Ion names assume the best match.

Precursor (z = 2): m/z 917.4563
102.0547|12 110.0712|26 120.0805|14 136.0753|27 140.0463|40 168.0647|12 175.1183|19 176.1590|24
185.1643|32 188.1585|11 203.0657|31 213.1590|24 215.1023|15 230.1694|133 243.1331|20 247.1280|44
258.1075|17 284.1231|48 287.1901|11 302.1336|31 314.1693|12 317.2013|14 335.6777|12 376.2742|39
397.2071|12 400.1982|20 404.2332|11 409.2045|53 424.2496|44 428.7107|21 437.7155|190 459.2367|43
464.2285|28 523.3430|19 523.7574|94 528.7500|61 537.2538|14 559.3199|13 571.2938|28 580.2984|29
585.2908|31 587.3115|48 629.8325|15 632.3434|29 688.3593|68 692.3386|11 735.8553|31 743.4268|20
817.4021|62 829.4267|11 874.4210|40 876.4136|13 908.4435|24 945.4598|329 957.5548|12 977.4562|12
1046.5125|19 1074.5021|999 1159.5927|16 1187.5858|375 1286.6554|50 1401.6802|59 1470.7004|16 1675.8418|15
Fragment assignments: Imm-E = 102.0547; Imm-H = 110.0712; Imm-Y = 136.0753; internal LV-CO = 185.1643; internal DS = 203.0657; internal LV = 213.1590; internal VD = 215.1023; tag ion = 230.1694; internal EL = 243.1331; y2+ = 247.1280; internal EGA = 258.1075; internal VDS-H2O = 284.1231; b1+ = 287.1901; internal VDS = 302.1336; internal AEL = 314.1693; b2+ = 424.2496; b7-H2O++ = 464.2285; b8-H2O++ = 528.7500; a3+ = 559.3199; b9-H2O++ = 585.2908; b3+ = 587.3115; b4+ = 688.3593; b11-H2O++ = 692.3386; b12-H2O++ = 735.8553; b5+ = 817.4021; b6+ = 874.4210; prec-H2O++ = 908.4435; b7+ = 945.4598; a8+ = 1046.5125; b8+ = 1074.5021; a9+ = 1159.5927; b9+ = 1187.5858; b10+ = 1286.6554; b11+ = 1401.6802; b12-H2O+ = 1470.7004
First choice: [+229.1629]-GHYTEGAELVDSVLD (confidence 0.99)
Calculated mass: 1832.8995 Da | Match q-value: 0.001 | Observed mass: 1832.898 Da | Order taken from the database: S12-V13, L14-D15

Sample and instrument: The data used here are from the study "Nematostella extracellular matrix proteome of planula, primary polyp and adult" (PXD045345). The biological material was derived from Nematostella vectensis. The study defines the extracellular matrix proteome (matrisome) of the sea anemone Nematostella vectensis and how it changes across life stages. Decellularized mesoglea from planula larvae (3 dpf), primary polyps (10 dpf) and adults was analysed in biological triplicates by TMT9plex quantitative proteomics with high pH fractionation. Proteins were digested with trypsin. Data acquired on Q Exactive.